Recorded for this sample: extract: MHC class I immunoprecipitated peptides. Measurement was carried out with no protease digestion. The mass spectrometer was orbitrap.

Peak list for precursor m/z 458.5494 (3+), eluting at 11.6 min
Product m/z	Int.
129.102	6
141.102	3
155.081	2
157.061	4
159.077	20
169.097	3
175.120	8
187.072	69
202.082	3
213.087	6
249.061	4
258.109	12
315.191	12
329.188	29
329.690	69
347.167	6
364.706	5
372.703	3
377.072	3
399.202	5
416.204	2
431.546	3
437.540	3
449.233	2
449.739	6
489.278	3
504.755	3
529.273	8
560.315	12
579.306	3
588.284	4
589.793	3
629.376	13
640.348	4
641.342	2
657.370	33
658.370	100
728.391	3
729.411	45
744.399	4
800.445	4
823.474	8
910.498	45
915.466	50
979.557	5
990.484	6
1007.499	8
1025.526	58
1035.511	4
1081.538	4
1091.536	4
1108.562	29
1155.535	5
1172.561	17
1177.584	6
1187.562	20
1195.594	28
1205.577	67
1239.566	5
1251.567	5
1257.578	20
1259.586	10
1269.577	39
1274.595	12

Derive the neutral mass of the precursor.
Neutral mass: 1372.626 Da; formula: (m/z − 1.00728) × 3.

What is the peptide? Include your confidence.
NSM(+15.99)DSNIHQRR (0.98)

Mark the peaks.
175.120 is y1, 202.082 is b2, 504.755 is y8-NH3 2+, 579.306 is y4-NH3, 823.474 is y6, 910.498 is y7, 1025.526 is y8, 1108.562 is y9-CH4SO, 1155.535 is y9-NH3, 1172.561 is y9, 1195.594 is y10-CH4SO, 1259.586 is y10